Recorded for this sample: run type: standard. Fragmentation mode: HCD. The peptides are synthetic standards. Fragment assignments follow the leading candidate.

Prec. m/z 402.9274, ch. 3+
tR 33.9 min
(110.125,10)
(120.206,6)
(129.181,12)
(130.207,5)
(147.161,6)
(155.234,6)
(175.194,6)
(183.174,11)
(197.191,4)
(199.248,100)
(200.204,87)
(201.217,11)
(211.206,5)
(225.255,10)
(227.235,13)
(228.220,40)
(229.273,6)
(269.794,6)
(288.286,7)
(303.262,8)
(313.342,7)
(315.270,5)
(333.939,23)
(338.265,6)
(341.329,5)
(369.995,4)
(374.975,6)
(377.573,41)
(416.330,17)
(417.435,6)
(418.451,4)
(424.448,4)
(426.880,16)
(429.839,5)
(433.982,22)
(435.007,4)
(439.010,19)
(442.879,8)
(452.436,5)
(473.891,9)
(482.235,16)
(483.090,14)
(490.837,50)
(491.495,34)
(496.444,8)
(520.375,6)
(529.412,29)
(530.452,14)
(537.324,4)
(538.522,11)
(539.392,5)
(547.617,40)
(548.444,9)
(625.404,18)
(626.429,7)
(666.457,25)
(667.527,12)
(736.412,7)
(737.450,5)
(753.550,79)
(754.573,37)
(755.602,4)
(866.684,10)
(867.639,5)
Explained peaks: none made
Possible sequences:
- LINISHLIRK	60%